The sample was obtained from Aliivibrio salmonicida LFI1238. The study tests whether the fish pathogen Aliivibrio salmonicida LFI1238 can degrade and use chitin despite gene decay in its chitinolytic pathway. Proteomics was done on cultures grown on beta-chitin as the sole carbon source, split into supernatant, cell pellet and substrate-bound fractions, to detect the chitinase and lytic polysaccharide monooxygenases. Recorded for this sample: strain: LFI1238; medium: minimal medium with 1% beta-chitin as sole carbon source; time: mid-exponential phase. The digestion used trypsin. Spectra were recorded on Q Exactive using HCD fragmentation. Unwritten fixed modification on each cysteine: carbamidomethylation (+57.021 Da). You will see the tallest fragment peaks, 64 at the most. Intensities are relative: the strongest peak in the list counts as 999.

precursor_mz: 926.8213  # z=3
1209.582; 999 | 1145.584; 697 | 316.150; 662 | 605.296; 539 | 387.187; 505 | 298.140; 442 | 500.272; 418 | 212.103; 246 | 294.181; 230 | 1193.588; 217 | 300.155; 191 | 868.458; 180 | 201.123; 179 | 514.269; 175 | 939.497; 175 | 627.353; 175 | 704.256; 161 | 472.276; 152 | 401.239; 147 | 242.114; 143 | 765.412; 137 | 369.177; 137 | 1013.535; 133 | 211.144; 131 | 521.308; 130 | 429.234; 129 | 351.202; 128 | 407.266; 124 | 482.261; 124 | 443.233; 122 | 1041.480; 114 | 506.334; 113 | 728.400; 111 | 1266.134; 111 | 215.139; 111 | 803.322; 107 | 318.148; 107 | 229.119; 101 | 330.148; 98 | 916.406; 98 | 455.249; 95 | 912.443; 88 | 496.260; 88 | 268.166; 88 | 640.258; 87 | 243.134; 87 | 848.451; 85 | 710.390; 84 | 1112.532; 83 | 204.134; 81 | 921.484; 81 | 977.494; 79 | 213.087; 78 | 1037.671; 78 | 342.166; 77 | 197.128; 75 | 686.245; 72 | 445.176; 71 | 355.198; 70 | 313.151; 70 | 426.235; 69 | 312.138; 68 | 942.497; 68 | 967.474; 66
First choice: LSDLAPTMLALTGTAIPAEM(+15.99)SGDVLFK
P(correct): 90%
Mods: oxidation on M20
Formula: C123H204N28O40S2
Monoisotopic mass: 2777.4231 Da
Backbone bonds with an ion: 13 of 26
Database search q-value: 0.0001
Precursor neutral mass: 2777.442 Da
Order not fixed by the main ion series: L1-S2, P6-L9, L11-I16, A18-E19, S21-D23, F26-K27
Fragment assignments: [(197.128, "int LT-H2O"), (201.123, "b2"), (204.134, "y3^2"), (211.144, "int IP"), (215.139, "int LT"), (229.119, "int DL"), (294.181, "y2"), (298.140, "b3-H2O"), (300.155, "int DLA"), (312.138, "int PTM-H2O"), (316.150, "b3"), (330.148, "int PTM"), (387.187, "int SDLA"), (401.239, "a4"), (407.266, "y3"), (429.234, "b4"), (443.233, "int PTML"), (445.176, "int PAEM(+15.99)"), (472.276, "a5"), (482.261, "b5-H2O"), (500.272, "b5"), (506.334, "y4"), (514.269, "int PTMLA"), (605.296, "y11^2"), (627.353, "int PTMLAL"), (765.412, "y7"), (848.451, "y8-CH4SO"), (912.443, "y8"), (942.497, "b9"), (977.494, "y9-CH4SO"), (1013.535, "b10"), (1112.532, "y10"), (1145.584, "y11-CH4SO"), (1209.582, "y11")]